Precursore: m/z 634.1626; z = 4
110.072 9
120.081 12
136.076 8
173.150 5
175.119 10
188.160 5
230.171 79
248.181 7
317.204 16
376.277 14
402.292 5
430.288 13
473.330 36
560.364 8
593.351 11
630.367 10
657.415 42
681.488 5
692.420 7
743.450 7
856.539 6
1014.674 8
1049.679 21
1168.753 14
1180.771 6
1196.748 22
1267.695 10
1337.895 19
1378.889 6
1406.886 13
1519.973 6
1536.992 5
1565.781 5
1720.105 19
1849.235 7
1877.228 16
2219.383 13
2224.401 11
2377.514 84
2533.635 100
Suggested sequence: (tmt)-SIYVK(tmt)FPLLK(tmt)PSPK(tmt) (almost certain)
PTMs: a TMT 6/10/11-plex tag on the N-terminus, a TMT 6/10/11-plex tag on K5, a TMT 6/10/11-plex tag on K10 and a TMT 6/10/11-plex tag on K14 | Molecular formula: C112[13C]16H209N21[15N]4O26 | Intensity explained: 70% | Bonds covered: 12 of 13 | Protein's organism: Homo sapiens
Matched peaks: Imm-F 120.081; Imm-Y 136.076; intact tag 230.171; b1+ 317.204; y1+ 376.277; a2+ 402.292; b2+ 430.288; y2+ 473.330; y3+ 560.364; b3+ 593.351; y4+ 657.415; int(PLLK(tmt)) 681.488; b4+ 692.420; y5+ 1014.674; b5+ 1049.679; a6+ 1168.753; b6+ 1196.748; y8+ 1337.895; a8+ 1378.889; b8+ 1406.886; b9+ 1519.973; a10+ 1849.235; b10+ 1877.228; precursor+ 2533.635

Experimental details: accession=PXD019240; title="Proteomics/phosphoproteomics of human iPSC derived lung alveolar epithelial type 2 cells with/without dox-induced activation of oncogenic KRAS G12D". Sample organism: Homo sapiens. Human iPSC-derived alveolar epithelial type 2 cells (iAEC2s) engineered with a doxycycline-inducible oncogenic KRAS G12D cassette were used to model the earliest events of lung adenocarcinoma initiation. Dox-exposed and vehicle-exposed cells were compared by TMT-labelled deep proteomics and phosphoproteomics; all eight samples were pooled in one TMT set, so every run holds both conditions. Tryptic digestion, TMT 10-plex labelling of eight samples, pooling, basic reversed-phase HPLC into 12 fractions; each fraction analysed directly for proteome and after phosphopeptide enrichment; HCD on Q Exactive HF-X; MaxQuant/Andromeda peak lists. Proteolysis: trypsin. Acquisition instrument: Q Exactive HF-X. Fragment m/z values are singly charged equivalents where a charge could be assigned, and as recorded otherwise.